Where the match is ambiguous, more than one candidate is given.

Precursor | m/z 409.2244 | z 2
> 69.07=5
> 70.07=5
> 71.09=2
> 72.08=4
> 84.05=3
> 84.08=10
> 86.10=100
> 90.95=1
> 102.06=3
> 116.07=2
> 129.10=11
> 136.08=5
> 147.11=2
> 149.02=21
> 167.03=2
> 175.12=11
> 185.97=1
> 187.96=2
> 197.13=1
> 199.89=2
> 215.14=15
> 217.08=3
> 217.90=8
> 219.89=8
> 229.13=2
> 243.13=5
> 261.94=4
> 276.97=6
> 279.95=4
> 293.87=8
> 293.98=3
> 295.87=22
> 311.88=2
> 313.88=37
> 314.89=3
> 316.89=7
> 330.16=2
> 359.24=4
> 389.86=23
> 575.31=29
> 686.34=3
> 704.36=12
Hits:
#1 IESELAR (confidence 95%)
Modified residues: none
Elemental formula: C34H60N10O13
Theoretical neutral mass: 816.4341 Da
Matched intensity: 47%
Residues the ladder does not order: L5-A6
Fragment matches: {"y1": 175.12, "y3": 359.24, "y5": 575.31, "y6": 704.36, "b2": 243.13, "b3": 330.16, "y2-NH3": 229.13, "y6-H2O": 686.34, "a2": 215.14, "internal ES": 217.08, "immonium E-H2O": 84.05, "immonium L/I": 86.10, "immonium E": 102.06}

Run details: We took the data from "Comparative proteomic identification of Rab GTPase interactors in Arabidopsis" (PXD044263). Sampled organism(s): Arabidopsis thaliana. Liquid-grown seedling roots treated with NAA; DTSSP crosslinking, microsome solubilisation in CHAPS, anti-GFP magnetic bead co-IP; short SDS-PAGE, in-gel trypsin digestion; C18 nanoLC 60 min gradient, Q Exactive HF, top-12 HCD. Experimental condition: strain: Col-0; material: roots; treatment: naphthyl acetic acid; dose: 5 µM; time: 3 days after treatment (17 days growth); medium: 0.3x Murashige and Skoog, 1% sucrose, liquid; extract: anti-GFP co-immunoprecipitation of crosslinked microsomes. Digested with trypsin.